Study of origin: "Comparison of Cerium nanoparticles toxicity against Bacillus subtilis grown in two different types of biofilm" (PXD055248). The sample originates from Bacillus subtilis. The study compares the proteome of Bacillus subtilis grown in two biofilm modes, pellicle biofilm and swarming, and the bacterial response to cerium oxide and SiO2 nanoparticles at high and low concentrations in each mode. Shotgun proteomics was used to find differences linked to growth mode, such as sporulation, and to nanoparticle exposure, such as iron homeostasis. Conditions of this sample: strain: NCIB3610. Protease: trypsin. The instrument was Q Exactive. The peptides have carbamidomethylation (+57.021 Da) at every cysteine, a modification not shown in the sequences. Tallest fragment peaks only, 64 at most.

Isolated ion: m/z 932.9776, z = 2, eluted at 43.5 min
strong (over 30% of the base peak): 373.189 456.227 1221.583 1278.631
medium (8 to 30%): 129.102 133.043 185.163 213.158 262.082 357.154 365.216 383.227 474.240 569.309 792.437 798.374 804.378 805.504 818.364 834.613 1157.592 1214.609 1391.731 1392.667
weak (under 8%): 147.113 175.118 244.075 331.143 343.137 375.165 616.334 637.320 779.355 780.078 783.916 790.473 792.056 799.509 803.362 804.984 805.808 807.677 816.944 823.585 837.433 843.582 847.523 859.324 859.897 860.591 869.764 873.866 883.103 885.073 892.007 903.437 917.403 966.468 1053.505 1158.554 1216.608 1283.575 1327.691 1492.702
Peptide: IVCTIGPASESIEM[Oxidation]LTK (confident)
PTMs: oxidation on M14
Calculated mass: 1863.9322 Da
Precursor mass error: +4.5 ppm
Share of listed intensity explained: 51%
Backbone bonds with an ion: 10 of 16
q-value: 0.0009
Taxon: Bacillus subtilis
Precursor neutral mass: 1863.941 Da
Order not shown by the fragments: I1-V2, P7-A8, S11-I12, E13-T16
What each peak is: {"y12": 1278.631, "y11": 1221.583, "b4-18": 456.227, "b3": 373.189, "a2": 185.163, "b2": 213.158, "imm. C(cam)": 133.043, "b4": 474.240, "int CT": 262.082, "y1-18": 129.102, "b5-18": 569.309, "y13": 1391.731, "y5": 637.320, "y9": 1053.505, "int CT-18": 244.075, "y7": 837.433, "y8": 966.468, "int CTI": 375.165, "y1": 147.113}